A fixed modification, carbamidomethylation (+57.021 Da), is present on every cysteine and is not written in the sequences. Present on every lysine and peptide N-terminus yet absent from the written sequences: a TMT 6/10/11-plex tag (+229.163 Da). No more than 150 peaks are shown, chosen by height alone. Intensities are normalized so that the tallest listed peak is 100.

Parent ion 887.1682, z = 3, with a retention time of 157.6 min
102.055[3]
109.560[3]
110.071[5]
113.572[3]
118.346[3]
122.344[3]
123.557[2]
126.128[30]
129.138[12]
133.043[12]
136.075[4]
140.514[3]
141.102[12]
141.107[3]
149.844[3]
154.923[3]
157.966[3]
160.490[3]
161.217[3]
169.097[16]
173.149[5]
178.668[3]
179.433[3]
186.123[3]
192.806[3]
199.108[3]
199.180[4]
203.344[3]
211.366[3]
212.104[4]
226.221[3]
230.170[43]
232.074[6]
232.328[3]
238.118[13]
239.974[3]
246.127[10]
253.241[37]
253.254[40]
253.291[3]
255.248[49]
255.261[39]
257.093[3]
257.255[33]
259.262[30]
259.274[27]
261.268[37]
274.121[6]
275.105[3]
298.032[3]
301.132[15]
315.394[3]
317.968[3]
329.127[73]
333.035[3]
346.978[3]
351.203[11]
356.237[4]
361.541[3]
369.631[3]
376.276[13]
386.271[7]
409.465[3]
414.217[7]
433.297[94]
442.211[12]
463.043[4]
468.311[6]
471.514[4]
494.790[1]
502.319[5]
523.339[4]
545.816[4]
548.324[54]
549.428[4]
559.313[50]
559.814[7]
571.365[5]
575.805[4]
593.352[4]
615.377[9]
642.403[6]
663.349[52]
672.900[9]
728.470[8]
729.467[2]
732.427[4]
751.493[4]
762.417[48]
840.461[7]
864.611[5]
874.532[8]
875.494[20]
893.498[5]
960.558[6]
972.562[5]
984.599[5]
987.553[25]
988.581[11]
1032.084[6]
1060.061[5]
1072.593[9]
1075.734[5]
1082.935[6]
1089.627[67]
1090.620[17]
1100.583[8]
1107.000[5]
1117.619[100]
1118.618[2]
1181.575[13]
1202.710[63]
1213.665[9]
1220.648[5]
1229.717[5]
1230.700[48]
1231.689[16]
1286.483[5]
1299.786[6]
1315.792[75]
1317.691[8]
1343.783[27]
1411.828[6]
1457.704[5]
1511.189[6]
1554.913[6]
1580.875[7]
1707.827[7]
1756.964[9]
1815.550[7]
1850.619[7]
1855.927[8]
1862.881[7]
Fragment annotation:
* 376.28 = y1 +K
* 433.30 = y2 +G
* 548.32 = y3 +N(deam)
* 663.35 = y4 +D
* 762.42 = y5 +V
* 875.49 = y6 +I
* 386.27 = b1 +R
* 874.53 = b5
* 988.58 = b6 +N
* 494.79 = b6^2
* 1117.62 = b7 +E
* 559.31 = b7^2
* 1230.70 = b8 +I
* 1343.78 = b9 +I
* 468.31 = b2-NH3
* 615.38 = b3-NH3
* 728.47 = b4-NH3
* 1100.58 = b7-NH3
* 1213.67 = b8-NH3
* 1089.63 = a7
* 1202.71 = a8
* 1315.79 = a9
* 329.13 = int PAC
* 442.21 = int IPAC
* 102.06 = Imm-E
* 133.04 = Imm-C(cam)
* 230.17 = intact tag
* 126.13 = reporter
* 129.14 = reporter
* 559.81 = b7^2 iso1
* 729.47 = b4-NH3 iso1
* 1118.62 = b7 iso1
Rank 1: RVFLENEIIPACIIVDN(deam)GK (99%)
Chemical formula: C114[13C]8H201N27[15N]2O34S; Monoisotopic mass: 2658.4821 Da; Bonds covered: 12 of 18; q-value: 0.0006; From protein: allantoinase (MGAL_10B027128, A0A8B6DPN2); Position in protein: 11-29; Protein's organism: Mytilus galloprovincialis; Residues the ladder does not order: V2-E5, P10-I13

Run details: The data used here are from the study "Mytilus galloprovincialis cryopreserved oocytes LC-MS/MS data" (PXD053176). Derived from Mytilus galloprovincialis. Conditions of this sample: material: oocytes; multiplexed conditions: seawater control, DMSO 1.5 M, ethylene glycol 1.5 M, each cryoprotectant with flash freezing or monitored slow freezing; fraction: 5. Protein cleavage by trypsin. Source instrument: LTQ Orbitrap Elite.